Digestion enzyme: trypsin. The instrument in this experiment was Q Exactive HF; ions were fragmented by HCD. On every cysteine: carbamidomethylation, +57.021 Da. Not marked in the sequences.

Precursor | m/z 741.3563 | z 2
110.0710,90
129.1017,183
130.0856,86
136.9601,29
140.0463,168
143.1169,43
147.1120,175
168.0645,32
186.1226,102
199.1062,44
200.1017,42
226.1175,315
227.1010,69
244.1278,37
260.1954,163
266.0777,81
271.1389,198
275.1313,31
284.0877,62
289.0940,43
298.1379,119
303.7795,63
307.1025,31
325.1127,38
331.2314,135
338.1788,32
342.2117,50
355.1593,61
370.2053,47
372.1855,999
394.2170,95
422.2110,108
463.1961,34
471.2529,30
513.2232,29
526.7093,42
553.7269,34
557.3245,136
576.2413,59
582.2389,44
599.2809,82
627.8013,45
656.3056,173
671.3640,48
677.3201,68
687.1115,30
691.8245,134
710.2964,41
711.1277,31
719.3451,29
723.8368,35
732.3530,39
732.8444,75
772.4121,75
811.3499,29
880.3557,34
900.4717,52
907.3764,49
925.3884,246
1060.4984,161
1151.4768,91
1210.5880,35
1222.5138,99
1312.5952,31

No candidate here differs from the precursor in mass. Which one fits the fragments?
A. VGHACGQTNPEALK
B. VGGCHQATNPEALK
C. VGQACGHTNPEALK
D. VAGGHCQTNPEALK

Option D: VAGGHCQTNPEALK.

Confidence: 99%
Matched peaks:
- 147.1120: y1
- 260.1954: y2
- 331.2314: y3
- 557.3245: y5
- 671.3640: y6
- 772.4121: y7
- 900.4717: y8
- 1060.4984: y9
- 599.2809: y10++
- 627.8013: y11++
- 656.3056: y12++
- 691.8245: y13++
- 422.2110: b5
- 582.2389: b6
- 710.2964: b7
- 811.3499: b8
- 925.3884: b9
- 463.1961: b9++
- 1151.4768: b11
- 576.2413: b11++
- 1222.5138: b12
- 129.1017: y1-H2O
- 130.0856: y1-NH3
- 907.3764: b9-H2O
- 143.1169: a2
- 394.2170: a5
- 732.3530: p-H2O++
- 732.8444: p-NH3++
- 199.1062: internal-PE-CO
- 227.1010: internal-PE
- 289.0940: internal-CQ
- 298.1379: internal-PEA
- 110.0710: imm. H